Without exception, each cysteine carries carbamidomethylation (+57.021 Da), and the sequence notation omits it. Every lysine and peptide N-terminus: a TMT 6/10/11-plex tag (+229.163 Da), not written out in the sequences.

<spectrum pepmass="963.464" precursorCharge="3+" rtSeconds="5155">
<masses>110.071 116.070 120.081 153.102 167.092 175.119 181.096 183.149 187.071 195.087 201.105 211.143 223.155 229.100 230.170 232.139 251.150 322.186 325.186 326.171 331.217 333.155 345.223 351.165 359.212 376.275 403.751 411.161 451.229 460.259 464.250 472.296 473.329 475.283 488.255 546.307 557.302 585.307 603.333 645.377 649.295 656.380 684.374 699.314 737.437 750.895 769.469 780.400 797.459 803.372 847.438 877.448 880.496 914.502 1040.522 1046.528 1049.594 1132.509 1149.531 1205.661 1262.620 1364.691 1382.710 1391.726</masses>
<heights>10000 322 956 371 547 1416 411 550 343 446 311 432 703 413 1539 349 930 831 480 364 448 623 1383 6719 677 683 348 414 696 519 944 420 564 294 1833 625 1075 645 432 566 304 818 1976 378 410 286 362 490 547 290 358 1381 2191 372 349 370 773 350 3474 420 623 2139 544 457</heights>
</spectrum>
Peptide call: EEPVLT[Phospho]PIDEGHLPMINQDEFR (confident)
Mods: phosphorylation on T6; Chemical formula: C121[13C]4H196N30[15N]O43PS; Bonds covered: 10 of 21; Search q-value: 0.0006; From protein: Protein kinase C eta type (PRKCH, P24723); Residues: 651-672; Protein's organism: Homo sapiens
Fragment annotation: 110.071 imm(H); 120.081 imm(F); 167.092 int GH-CO; 175.119 y1; 183.149 int PI-CO; 187.071 int EG; 195.087 int GH; 201.105 int PM-CO; 211.143 int PI; 223.155 int HL-CO; 229.100 int PM; 230.170 cleaved tag; 251.150 int HL; 322.186 y2; 326.171 int EPV; 331.217 a1; 359.212 b1; 451.229 y3; 460.259 a2; 488.255 b2; 585.307 b3; 649.295 int PIDEGH; 656.380 a4; 684.374 b4; 699.314 int PMINQD; 769.469 a5; 797.459 b5; 880.496 b6-H3PO4; 1132.509 y9-NH3; 1149.531 y9; 1205.661 b9-H3PO4; 1262.620 y10; 1391.726 b11-H3PO4

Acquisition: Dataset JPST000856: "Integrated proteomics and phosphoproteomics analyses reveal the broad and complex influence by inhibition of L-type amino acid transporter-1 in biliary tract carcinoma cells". The biological material was derived from Homo sapiens. Conditions of this sample: strain: KKU-213; material: biliary tract cancer cells; extract: IMAC phosphopeptide enrichment. Protein cleavage by trypsin. Run on Q Exactive.